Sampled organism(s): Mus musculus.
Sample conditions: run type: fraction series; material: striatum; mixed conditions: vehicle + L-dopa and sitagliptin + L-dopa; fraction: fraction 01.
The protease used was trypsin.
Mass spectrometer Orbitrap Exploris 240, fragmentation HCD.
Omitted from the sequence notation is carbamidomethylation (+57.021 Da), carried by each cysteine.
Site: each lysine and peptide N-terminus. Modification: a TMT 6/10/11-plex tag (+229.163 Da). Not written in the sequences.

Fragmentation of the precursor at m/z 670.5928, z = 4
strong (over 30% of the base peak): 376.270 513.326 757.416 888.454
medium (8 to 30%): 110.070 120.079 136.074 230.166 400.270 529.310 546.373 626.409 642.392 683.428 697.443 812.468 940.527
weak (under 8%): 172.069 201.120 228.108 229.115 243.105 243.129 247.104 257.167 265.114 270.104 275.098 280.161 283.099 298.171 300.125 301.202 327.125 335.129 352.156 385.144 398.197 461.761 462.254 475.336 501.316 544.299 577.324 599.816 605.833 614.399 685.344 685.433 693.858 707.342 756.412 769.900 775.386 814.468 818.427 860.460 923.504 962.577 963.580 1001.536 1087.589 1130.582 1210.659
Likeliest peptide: AVELDMLEYGNQFQDALHK (confidence 0.99)
Modifications: only the fixed ones
Molecular formula: C114[13C]8H189N27[15N]2O36S
Calculated monoisotopic mass: 2678.3780 Da
Precursor mass error: -13.4 ppm
Share of listed intensity explained: 82%
Backbone bonds with an ion: 16 of 18
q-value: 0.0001
Source protein: Glutaredoxin-2, mitochondrial (Glrx2, Q923X4)
Organism: Mus musculus
Order taken from the database: G10-Q12
Identified fragments: [(376.270, "y(1)+"), (513.326, "y(2)+"), (257.167, "y(2)++"), (626.409, "y(3)+"), (697.443, "y(4)+"), (812.468, "y(5)+"), (940.527, "y(6)+"), (1087.589, "y(7)+"), (544.299, "y(7)++"), (693.858, "y(10)++"), (775.386, "y(11)++"), (301.202, "b(1)+"), (400.270, "b(2)+"), (529.310, "b(3)+"), (642.392, "b(4)+"), (757.416, "b(5)+"), (888.454, "b(6)+"), (1001.536, "b(7)+"), (1130.582, "b(8)+"), (923.504, "y(6)-NH3+"), (461.761, "y(6)-H2O++"), (462.254, "y(6)-NH3++"), (599.816, "y(8)-NH3++"), (685.344, "y(10)-NH3++"), (501.316, "a(3)+"), (614.399, "a(4)+"), (860.460, "a(6)+"), (172.069, "int GN"), (201.120, "int VE-CO"), (229.115, "int VE"), (243.105, "int NQ"), (243.129, "int EL"), (300.125, "int GNQ"), (335.129, "int YGN"), (110.070, "immonium H"), (120.079, "immonium F"), (136.074, "immonium Y"), (230.166, "intact tag")]